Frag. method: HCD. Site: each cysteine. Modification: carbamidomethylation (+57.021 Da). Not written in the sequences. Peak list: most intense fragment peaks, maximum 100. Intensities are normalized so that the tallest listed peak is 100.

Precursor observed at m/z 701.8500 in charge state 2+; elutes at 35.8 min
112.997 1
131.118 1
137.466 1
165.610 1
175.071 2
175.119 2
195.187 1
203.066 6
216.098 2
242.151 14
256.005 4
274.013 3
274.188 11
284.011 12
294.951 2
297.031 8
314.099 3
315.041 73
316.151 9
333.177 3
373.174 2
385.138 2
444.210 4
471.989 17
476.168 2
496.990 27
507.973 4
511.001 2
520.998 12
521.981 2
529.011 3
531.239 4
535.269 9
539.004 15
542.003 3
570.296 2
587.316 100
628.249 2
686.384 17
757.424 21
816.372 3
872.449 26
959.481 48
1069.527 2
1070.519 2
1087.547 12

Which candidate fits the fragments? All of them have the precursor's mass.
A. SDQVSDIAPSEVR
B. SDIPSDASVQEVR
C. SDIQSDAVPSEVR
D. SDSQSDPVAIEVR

Option: C; peptide: SDIQSDAVPSEVR.

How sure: 90%
Assignments:
175.119,y1
274.188,y2
587.316,y5
686.384,y6
757.424,y7
872.449,y8
959.481,y9
1087.547,y10
203.066,b2
316.151,b3
444.210,b4
531.239,b5
816.372,b8
1069.527,y10-H2O
1070.519,y10-NH3
535.269,y10-H2O²⁺
175.071,a2
216.098,int QS
242.151,int IQ
373.174,int SDAV